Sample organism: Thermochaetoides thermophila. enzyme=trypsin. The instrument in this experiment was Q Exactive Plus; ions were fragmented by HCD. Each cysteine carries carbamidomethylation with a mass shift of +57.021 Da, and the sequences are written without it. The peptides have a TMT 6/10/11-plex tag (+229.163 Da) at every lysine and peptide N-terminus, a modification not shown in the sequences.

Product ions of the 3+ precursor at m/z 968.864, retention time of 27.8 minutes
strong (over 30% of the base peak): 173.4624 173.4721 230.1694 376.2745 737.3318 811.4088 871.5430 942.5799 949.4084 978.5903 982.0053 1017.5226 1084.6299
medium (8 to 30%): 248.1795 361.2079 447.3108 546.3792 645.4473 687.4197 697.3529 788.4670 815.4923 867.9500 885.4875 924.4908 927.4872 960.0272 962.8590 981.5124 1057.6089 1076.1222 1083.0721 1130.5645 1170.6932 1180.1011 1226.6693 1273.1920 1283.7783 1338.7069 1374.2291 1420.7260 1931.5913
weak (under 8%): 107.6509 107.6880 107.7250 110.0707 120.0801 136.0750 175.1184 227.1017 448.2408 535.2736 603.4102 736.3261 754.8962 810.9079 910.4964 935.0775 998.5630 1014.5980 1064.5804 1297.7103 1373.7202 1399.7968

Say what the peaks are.
- 376.2745: y1
- 447.3108: y2
- 546.3792: y3
- 645.4473: y4
- 871.5430: y6
- 942.5799: y7
- 1057.6089: y8
- 1170.6932: y9
- 1283.7783: y10
- 935.0775: y13(2+)
- 978.5903: y14(2+)
- 1084.6299: y16(2+)
- 361.2079: b1
- 448.2408: b2
- 535.2736: b3
- 737.3318: b5
- 949.4084: b7
- 697.3529: b9(2+)
- 811.4088: b11(2+)
- 867.9500: b12(2+)
- 924.4908: b13(2+)
- 982.0053: b14(2+)
- 1017.5226: b15(2+)
- 1130.5645: b17(2+)
- 1180.1011: b18(2+)
- 1076.1222: y16-NH3(2+)
- 962.8590: p-H2O(3+)
- 227.1017: internal-PE
- 885.4875: internal-PDSKID
- 230.1694: tag ion

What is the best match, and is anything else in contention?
{"MSSSDPDSKIDLLDAPEVVAK": "99%"}

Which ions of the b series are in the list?
b1, b2, b3, b5, b7, b9, b11, b12, b13, b14, b15, b17 and b18.